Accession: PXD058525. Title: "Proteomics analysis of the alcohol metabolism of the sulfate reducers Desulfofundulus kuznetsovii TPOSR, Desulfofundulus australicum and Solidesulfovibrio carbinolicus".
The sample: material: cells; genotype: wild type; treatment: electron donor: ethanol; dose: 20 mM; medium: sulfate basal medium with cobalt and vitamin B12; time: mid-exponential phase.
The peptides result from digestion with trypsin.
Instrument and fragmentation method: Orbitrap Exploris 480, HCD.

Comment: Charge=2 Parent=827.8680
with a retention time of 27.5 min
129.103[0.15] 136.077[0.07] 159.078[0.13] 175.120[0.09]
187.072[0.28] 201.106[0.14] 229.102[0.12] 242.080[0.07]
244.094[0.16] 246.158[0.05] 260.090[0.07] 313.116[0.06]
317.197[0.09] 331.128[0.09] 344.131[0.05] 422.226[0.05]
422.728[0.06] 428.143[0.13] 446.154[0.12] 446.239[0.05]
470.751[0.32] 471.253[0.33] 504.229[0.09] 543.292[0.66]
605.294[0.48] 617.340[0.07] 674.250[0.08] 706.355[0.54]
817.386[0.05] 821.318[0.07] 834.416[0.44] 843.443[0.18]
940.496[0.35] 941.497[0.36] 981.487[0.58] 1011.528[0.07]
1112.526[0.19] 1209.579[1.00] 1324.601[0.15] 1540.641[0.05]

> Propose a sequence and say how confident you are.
{"DAGSDPMFQYPEAAR": "99%"}

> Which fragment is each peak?
136.077 (imm Y); 159.078 (a2); 175.120 (y1); 187.072 (b2); 201.106 (int(PM-CO)); 229.102 (int(PM)); 242.080 (int(GSD-H2O)); 244.094 (b3); 246.158 (y2); 260.090 (int(GSD)); 313.116 (b4-H2O); 317.197 (y3); 331.128 (b4); 344.131 (int(DPM)); 428.143 (b5-H2O); 446.154 (b5); 446.239 (y4); 504.229 (int(PMFQ)); 543.292 (y5); 605.294 (y10++); 674.250 (b7); 706.355 (y6); 817.386 (y7-NH3); 821.318 (b8); 834.416 (y7); 981.487 (y8); 1112.526 (y9); 1209.579 (y10); 1324.601 (y11)